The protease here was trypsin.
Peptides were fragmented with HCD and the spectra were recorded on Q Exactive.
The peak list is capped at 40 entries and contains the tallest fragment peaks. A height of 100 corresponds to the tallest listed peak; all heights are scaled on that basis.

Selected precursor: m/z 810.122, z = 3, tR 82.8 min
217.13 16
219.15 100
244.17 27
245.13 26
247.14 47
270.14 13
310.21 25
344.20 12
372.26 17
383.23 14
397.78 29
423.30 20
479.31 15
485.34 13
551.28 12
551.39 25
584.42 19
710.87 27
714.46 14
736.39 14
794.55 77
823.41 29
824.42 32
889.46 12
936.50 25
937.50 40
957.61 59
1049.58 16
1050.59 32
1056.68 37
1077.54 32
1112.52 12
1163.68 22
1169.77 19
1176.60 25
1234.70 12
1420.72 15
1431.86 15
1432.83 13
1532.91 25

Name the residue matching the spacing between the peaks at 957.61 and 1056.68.
The distance between the peaks is 99.07, which fits the residue mass of valine (V), 99.07.

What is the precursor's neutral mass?
The m/z less the proton mass (1.00728), all multiplied by 3, is 2427.344 Da.

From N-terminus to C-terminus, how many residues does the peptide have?
The peptide has 21 residues.

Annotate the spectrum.
244.17 y2
372.26 y3
485.34 y4
584.42 y5
794.55 y7
397.78 y7 2+
957.61 y8
479.31 y8 2+
1056.68 y9
1169.77 y10
1431.86 y12
1532.91 y13
247.14 b2
1112.52 b10
219.15 a2
310.21 int. PIV
423.30 int. PIVL
551.39 int. PIVLK

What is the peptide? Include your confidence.
VFSSFNTLTDFLVYPIVLKPK
Match probability: 99%
Probable co-eluting peptide: ANPTALLLSSVMMLR/2 at m/z 808.95, with y6 736.39, y7 823.41, y8 936.50, y9 1049.58